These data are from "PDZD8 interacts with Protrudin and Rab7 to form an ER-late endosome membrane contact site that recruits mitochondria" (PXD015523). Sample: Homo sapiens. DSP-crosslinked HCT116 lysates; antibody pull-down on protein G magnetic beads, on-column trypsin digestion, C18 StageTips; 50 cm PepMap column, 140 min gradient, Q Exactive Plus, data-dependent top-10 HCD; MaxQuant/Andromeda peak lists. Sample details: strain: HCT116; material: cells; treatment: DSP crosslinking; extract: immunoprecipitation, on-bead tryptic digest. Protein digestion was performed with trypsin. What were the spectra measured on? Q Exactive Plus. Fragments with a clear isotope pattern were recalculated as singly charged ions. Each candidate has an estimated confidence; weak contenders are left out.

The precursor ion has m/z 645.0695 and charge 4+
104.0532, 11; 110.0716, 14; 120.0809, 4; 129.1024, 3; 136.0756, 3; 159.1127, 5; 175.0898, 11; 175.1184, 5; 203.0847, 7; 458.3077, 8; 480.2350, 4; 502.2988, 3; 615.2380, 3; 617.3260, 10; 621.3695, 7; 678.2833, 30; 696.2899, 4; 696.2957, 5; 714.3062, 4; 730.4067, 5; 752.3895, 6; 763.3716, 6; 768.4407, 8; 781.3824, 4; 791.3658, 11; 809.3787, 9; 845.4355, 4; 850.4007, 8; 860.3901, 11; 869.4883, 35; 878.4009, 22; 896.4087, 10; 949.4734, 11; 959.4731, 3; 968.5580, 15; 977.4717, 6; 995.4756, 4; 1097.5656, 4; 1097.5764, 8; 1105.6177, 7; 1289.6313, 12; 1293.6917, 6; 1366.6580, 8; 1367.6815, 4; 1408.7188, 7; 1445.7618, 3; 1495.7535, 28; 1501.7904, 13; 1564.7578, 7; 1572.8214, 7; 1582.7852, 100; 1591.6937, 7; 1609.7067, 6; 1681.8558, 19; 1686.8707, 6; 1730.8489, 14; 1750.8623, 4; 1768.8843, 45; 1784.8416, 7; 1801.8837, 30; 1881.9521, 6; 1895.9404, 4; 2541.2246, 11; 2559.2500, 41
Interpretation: EGKEHDLSVSSDSTHVTFYGLLR [near certain]
Modifications: none
Monoisotopic mass: 2576.2507 Da
Precursor mass error: -0.7 ppm
Bonds covered: 14 of 22
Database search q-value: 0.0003
Neutral mass: 2576.249 Da
Annotation:
y1 +R: 175.12
y4 +GLL: 458.31
y5 +Y: 621.37
y6 +F: 768.44
y7 +T: 869.49
y8 +V: 968.56
y9 +H: 1105.62
y11 +ST: 1293.69
y12 +D: 1408.72
y13 +S: 1495.75
y14 +S: 1582.79
y15 +V: 1681.86
y16 +S: 1768.88
y17 +L: 1881.95
b6: 696.30
b7 +L: 809.38
b8 +S: 896.41
b9 +V: 995.48
b15: 1609.71
y14-H2O: 1564.76
y16-H2O: 1750.86
b6-H2O: 678.28
b7-H2O: 791.37
b8-H2O: 878.40
b9-H2O: 977.47
b15-H2O: 1591.69
a7: 781.38
imm. H: 110.07
imm. F: 120.08
imm. Y: 136.08